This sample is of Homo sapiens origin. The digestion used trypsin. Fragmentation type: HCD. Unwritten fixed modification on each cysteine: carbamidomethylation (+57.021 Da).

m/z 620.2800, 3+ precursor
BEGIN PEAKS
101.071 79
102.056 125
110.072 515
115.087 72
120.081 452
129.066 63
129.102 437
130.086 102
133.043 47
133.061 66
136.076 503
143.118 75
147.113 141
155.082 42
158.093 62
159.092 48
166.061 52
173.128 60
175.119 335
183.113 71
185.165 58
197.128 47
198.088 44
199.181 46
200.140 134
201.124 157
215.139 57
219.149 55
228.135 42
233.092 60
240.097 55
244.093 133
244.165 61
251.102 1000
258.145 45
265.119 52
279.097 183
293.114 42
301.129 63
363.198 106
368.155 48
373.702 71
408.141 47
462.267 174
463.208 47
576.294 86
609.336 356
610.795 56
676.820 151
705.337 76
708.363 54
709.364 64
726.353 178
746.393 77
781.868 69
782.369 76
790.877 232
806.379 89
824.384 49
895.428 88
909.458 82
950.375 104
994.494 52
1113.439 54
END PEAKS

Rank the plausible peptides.
DYEVDGRDYHFVTSR
Est. probability: 90%

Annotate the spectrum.
a2 (251.102), imm. H (110.072), imm. Y (136.076), imm. F (120.081), y5 (609.336), y1 (175.119), y13++ (790.877), b2 (279.097), y12++ (726.353), y4 (462.267), int VT (201.124), y11++ (676.820), imm. E (102.056), y3 (363.198), y7 (909.458), y6 (746.393), y13-NH3++ (782.369), int VT-H2O (183.113), y6++ (373.702), y13-H2O++ (781.868), int YH (301.129), y1-NH3 (158.093), int VT-CO (173.128), y10-NH3++ (610.795), b9 (1113.439), int YE-CO (265.119), b3 (408.141), int YE (293.114)

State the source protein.
Disks large homolog 1 (DLG1, Q12959), residues 752 to 766.

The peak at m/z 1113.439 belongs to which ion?
mz=1113.439; ion=b9; description=the first 9 residues (DYEVDGRDY), charge 1+

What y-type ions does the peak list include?
y1, y3, y4, y5, y6, y7, y11, y12 and y13.